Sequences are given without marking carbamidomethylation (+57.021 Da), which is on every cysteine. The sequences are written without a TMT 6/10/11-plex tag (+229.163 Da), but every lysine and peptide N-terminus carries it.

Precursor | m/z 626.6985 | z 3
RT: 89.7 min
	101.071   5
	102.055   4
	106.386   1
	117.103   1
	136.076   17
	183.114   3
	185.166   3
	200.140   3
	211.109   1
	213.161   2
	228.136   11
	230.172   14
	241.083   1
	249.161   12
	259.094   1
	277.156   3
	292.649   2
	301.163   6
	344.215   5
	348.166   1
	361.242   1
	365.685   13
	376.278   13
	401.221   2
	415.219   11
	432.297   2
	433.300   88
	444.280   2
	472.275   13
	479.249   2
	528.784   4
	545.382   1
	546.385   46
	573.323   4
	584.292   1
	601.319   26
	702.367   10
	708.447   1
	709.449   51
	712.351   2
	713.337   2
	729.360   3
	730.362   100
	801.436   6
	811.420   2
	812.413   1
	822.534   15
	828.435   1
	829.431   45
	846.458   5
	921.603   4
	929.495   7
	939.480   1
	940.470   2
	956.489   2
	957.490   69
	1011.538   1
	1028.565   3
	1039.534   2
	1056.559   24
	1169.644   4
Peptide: NQEEVQVIYIGK
Estimated confidence: almost certain
Close rivals: -
Mods: only the fixed ones
Formula: C79[13C]8H142N18[15N]2O25
Calculated monoisotopic mass: 1877.0664 Da
Cleavages seen: 11 of 11
Source protein: Uncharacterized protein (Dhaf_4042, B8FT36)
Location: 48-59
Species: Desulfitobacterium hafniense
Order taken from the database: none
Assigned peaks:
immonium Q 101.07
immonium E 102.06
immonium Y 136.08
internal-VI-CO 185.17
internal-VQ-CO 200.14
internal-VI 213.16
internal-VQ 228.14
intact tag 230.17
internal-EE-H2O 241.08
internal-IY-CO 249.16
internal-EE 259.09
internal-IY 277.16
b(1) 344.22
y(1) 376.28
y(2) 433.30
a(2) 444.28
b(2) 472.28
y(3) 546.39
a(3) 573.32
b(3)-NH3 584.29
b(3) 601.32
a(4) 702.37
y(4) 709.45
b(4)-H2O 712.35
b(4)-NH3 713.34
b(4) 730.36
a(5) 801.44
b(5)-H2O 811.42
y(5) 822.53
b(5) 829.43
y(6) 921.60
a(6) 929.50
b(6)-H2O 939.48
b(6)-NH3 940.47
b(6) 957.49
a(7) 1028.57
b(7)-NH3 1039.53
b(7) 1056.56
b(8) 1169.64

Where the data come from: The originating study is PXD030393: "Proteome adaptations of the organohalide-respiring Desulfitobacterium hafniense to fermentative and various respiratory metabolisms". This sample is of Desulfitobacterium hafniense DCB-2 origin. The peptides come from proteins digested with trypsin. The mass spectrometer used was Orbitrap Fusion Lumos, with HCD as the fragmentation method.